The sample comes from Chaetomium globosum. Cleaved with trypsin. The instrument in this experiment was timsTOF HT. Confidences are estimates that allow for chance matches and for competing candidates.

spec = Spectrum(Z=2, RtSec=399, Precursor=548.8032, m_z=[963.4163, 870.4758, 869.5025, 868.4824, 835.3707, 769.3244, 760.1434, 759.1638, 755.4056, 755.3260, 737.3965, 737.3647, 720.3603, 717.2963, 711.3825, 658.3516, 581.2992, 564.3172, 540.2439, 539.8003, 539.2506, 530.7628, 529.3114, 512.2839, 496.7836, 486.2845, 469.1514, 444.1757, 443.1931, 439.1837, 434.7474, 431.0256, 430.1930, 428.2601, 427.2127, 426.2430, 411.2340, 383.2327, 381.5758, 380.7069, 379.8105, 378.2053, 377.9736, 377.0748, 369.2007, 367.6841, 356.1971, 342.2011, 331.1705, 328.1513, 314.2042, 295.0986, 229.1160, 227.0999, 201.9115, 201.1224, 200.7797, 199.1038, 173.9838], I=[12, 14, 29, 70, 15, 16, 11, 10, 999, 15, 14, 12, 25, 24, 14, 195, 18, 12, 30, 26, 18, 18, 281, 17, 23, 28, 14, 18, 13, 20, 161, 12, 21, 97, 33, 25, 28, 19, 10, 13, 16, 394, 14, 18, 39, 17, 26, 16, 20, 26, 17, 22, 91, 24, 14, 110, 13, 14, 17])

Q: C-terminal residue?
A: Arginine (R)

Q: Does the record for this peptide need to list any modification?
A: No, none to report.

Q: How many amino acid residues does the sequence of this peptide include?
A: It has 10 residues.

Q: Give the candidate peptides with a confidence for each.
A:
- DILPETPGVR (confident)

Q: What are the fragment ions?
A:
y7	755.4056
y7(2+)	378.2053
y5	529.3114
y6	658.3516
y8(2+)	434.7474
a2	201.1224
y4	428.2601
b2	229.1160
y8	868.4824
y7-H2O(2+)	369.2007
y4-NH3	411.2340
parent-H2O(2+)	539.8003
internal PET	328.1513
internal PE	227.0999
a3	314.2042
y5-NH3	512.2839
b3	342.2011
y7-H2O	737.3965

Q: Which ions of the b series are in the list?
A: b2 and b3.

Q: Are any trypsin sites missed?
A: Zero missed sites.